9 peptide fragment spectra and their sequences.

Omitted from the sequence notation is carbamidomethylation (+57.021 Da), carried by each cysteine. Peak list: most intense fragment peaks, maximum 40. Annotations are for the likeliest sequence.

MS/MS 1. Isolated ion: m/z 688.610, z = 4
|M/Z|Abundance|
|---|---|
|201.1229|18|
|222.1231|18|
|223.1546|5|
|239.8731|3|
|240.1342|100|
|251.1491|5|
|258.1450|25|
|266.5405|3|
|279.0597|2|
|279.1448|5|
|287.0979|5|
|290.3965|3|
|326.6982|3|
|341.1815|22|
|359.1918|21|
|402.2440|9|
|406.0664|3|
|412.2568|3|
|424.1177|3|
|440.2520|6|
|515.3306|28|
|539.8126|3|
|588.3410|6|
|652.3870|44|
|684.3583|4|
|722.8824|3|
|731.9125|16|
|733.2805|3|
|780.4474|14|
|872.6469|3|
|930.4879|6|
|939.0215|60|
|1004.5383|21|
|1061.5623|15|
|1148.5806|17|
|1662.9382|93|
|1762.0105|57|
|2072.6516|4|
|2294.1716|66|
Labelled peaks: {"y3+": 402.2440, "y4+": 515.3306, "y5+": 652.3870, "y5++": 326.6982, "y6+": 780.4474, "y9++": 539.8126, "y12++": 731.9125, "y14+": 1662.9382, "y15+": 1762.0105, "y16++": 939.0215, "y17++": 1004.5383, "y18++": 1061.5623, "y20+": 2294.1716, "b2+": 258.1450, "b3+": 359.1918, "b2-H2O+": 240.1342, "b3-H2O+": 341.1815, "b4-H2O+": 440.2520, "precursor-NH3++++": 684.3583, "TV internal": 201.1229, "HI-CO internal": 223.1546, "HI internal": 251.1491, "GDN internal": 287.0979}
Candidates:
* EKTVGDNMDVTVLRDGQLQHIQVR	confident
Modified residues: none; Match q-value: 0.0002; Source protein: Putative 2-alkenal reductase (NVIE_011300, A0A060HP70); Taxon: Nitrososphaera viennensis; Measured neutral mass: 2750.411 Da

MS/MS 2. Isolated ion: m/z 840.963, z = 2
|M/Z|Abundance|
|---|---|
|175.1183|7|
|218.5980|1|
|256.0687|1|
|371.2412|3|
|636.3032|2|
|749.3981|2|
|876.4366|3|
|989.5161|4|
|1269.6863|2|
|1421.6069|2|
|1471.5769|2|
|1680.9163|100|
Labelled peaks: {"y1+": 175.1183, "y3+": 371.2412, "b6+": 636.3032, "b7+": 749.3981, "precursor+": 1680.9163}
Candidates:
* VGNEVHIEYIRPVR	fairly confident
Modified residues: none; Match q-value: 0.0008; Source protein: Uncharacterized protein (NVIE_028510, A0A060HPQ8); Taxon: Nitrososphaera viennensis; Measured neutral mass: 1679.911 Da

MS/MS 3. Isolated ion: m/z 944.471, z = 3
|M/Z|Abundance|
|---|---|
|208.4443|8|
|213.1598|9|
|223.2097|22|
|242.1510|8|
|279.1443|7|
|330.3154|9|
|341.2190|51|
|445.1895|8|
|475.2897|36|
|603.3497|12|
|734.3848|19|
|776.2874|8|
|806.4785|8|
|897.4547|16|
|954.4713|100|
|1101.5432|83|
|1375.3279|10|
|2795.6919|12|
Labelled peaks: {"y4+": 475.2897, "y5+": 603.3497, "y6+": 734.3848, "y7+": 897.4547, "y8+": 954.4713, "y9+": 1101.5432, "b2+": 213.1598, "b3+": 341.2190, "IQ internal": 242.1510}
Candidates:
* VIQLTSSIIDSEESDLFGYMQTNLK	fairly confident
Modified residues: none; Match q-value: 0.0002; Source protein: Putative CRISPR-associated protein Cas7 (cas7-2, A0A060HTS9); Taxon: Nitrososphaera viennensis; Measured neutral mass: 2830.391 Da

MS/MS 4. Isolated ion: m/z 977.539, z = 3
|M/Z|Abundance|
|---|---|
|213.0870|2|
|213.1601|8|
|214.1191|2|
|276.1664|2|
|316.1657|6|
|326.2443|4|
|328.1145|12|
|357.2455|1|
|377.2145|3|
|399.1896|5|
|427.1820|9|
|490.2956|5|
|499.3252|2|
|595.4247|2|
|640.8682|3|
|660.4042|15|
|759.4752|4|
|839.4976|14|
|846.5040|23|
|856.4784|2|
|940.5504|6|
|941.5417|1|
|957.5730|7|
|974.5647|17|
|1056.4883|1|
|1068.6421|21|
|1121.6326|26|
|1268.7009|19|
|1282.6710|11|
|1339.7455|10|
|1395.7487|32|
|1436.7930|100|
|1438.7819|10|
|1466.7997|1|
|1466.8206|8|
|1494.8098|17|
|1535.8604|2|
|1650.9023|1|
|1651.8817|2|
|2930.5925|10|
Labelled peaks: {"y2+": 276.1664, "y3+": 377.2145, "y4+": 490.2956, "y6+": 660.4042, "y7+": 759.4752, "y8+": 846.5040, "y9+": 974.5647, "y10+": 1121.6326, "y11+": 1268.7009, "y12+": 1339.7455, "y13+": 1436.7930, "y14+": 1535.8604, "b2+": 213.1601, "b3+": 326.2443, "b5+": 595.4247, "b7+": 839.4976, "b8+": 940.5504, "b9+": 1068.6421, "b11++": 640.8682, "b12+": 1395.7487, "b13+": 1494.8098, "a13+": 1466.8206, "precursor+": 2930.5925, "PD internal": 213.0870, "PAF internal": 316.1657, "PDD internal": 328.1145, "PDDV internal": 427.1820}
Candidates:
* VILIREDTKPDDVPAFFQSVGILTTR	confident
Modified residues: none; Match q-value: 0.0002; Source protein: pyruvate, phosphate dikinase (ppdK, A0A060HQ59); Taxon: Nitrososphaera viennensis; Measured neutral mass: 2929.595 Da

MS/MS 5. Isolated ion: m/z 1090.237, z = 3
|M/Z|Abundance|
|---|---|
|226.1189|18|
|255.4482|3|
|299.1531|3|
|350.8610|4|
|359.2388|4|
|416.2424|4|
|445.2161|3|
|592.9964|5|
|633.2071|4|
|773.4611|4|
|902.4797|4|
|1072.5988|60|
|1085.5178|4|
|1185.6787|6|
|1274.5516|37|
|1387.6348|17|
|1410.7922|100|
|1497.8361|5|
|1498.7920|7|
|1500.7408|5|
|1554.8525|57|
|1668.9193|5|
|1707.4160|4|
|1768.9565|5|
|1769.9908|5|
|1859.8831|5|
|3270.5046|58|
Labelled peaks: {"y3+": 359.2388, "y7+": 773.4611, "y8+": 902.4797, "y10+": 1072.5988, "y11+": 1185.6787, "y13+": 1410.7922, "y14+": 1497.8361, "y15+": 1554.8525, "y17+": 1768.9565, "b12+": 1274.5516, "b13+": 1387.6348, "b14+": 1500.7408, "PQ internal": 226.1189}
Candidates:
* VRDELSTADDGDIITLGSPQLGLEELATLAR	fairly confident
Modified residues: none; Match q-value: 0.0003; Source protein: Phosphomevalonate dehydratase large subunit (NVIE_012770, A0A060HQS0); Taxon: Nitrososphaera viennensis; Measured neutral mass: 3267.689 Da

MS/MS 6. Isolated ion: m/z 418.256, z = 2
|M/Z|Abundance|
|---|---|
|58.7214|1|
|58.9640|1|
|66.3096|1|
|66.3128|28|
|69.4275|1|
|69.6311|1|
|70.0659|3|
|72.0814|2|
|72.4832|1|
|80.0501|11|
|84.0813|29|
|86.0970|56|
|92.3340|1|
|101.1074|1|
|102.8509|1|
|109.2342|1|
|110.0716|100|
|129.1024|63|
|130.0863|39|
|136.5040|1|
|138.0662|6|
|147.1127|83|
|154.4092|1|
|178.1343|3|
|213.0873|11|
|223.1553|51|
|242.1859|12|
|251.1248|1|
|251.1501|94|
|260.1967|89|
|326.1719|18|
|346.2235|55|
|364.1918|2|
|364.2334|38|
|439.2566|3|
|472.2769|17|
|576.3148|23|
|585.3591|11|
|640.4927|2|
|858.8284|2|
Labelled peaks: {"y1+": 147.1127, "y2+": 260.1967, "y4+": 472.2769, "y5+": 585.3591, "b2+": 251.1501, "b3+": 364.2334, "b5+": 576.3148, "y1-H2O+": 129.1024, "y1-NH3+": 130.0863, "y2-H2O+": 242.1859, "b3-H2O+": 346.2235, "a2+": 223.1553, "PD internal": 213.0873, "LPD internal": 326.1719, "LLPD internal": 439.2566, "imm P": 70.0659, "imm K-NH3": 84.0813, "imm L/I": 86.0970, "imm K": 101.1074, "imm H": 110.0716}
Candidates:
* HLLPDIK	confident
Modified residues: none; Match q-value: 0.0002; Source protein: Small ribosomal subunit protein uS5 (rps5p, A0A060HQ02); Taxon: Nitrososphaera viennensis; Measured neutral mass: 834.497 Da

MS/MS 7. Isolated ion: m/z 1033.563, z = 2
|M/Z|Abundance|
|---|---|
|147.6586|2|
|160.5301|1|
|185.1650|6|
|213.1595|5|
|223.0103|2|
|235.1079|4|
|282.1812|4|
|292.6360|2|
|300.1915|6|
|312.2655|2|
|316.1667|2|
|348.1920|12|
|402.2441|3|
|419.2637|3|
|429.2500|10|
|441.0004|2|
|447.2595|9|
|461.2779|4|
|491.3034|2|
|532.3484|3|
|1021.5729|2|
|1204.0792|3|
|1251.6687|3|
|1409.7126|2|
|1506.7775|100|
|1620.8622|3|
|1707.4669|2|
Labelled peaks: {"y4+": 402.2441, "y9+": 1021.5729, "y11+": 1251.6687, "y13+": 1409.7126, "y14+": 1506.7775, "b2+": 213.1595, "b3+": 300.1915, "b4+": 447.2595, "b3-H2O+": 282.1812, "b4-H2O+": 429.2500, "a2+": 185.1650, "a4+": 419.2637, "SF internal": 235.1079, "SFL internal": 348.1920}
Candidates:
* IVSFLPSATETLYELGLGR	fairly confident
Modified residues: none; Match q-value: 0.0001; Source protein: ABC uptake transporter, putative heme-binding protein (NVIE_014380, A0A060HGC3); Taxon: Nitrososphaera viennensis; Measured neutral mass: 2065.111 Da

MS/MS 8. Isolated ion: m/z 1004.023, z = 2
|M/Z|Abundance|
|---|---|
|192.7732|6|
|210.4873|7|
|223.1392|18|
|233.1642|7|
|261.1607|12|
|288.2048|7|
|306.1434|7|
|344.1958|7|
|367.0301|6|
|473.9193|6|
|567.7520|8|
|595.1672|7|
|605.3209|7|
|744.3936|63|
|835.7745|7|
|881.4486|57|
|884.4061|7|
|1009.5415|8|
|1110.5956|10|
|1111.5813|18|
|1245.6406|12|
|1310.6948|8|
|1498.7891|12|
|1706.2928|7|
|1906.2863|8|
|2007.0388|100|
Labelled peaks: {"y2+": 288.2048, "y6+": 744.3936, "y7+": 881.4486, "y8+": 1009.5415, "y9+": 1110.5956, "y11+": 1310.6948, "y13+": 1498.7891, "b2+": 261.1607, "b3-H2O+": 344.1958, "b11-H2O+": 1245.6406, "a2+": 233.1642, "precursor+": 2007.0388, "TFG internal": 306.1434}
Candidates:
* FITFGMTVTKHPETEIR	confident
Modified residues: none; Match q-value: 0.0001; Source protein: Putative 3-octaprenyl-4-hydroxybenzoate carboxy-lyase (ubiD, A0A060HGZ2); Taxon: Nitrososphaera viennensis; Measured neutral mass: 2006.031 Da

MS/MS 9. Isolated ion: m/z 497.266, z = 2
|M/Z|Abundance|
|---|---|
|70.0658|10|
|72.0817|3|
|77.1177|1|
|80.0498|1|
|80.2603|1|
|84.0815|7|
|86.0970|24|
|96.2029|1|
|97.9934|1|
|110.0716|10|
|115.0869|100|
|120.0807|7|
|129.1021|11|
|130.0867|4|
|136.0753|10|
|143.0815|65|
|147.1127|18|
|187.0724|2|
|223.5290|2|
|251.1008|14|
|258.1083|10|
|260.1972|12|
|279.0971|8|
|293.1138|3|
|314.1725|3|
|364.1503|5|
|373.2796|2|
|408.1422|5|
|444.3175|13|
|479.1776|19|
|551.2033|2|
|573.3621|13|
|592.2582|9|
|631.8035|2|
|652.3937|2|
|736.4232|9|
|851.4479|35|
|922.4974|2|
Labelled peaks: {"y1+": 147.1127, "y2+": 260.1972, "y3+": 373.2796, "y4+": 444.3175, "y5+": 573.3621, "y6+": 736.4232, "y7+": 851.4479, "b2+": 143.0815, "b3+": 258.1083, "y1-H2O+": 129.1021, "y1-NH3+": 130.0867, "a2+": 115.0869, "AD internal": 187.0724, "DY-CO internal": 251.1008, "DY internal": 279.0971, "YE internal": 293.1138, "EAL internal": 314.1725, "YEA internal": 364.1503, "DYE internal": 408.1422, "ADYE internal": 479.1776, "imm K-NH3": 84.0815, "imm L/I": 86.0970, "imm Y": 136.0753}
Candidates:
* AADYEALLK	confident
Modified residues: none; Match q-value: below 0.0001; Source protein: Translation initiation factor 2 subunit beta (eIF-2B, A0A060HU69); Taxon: Nitrososphaera viennensis; Measured neutral mass: 992.517 Da

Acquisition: This sample is of Nitrososphaera viennensis EN76 origin. Protease used: trypsin. Data were collected on Q Exactive Plus. Where isotope peaks gave a fragment's charge, it was converted to its singly charged m/z.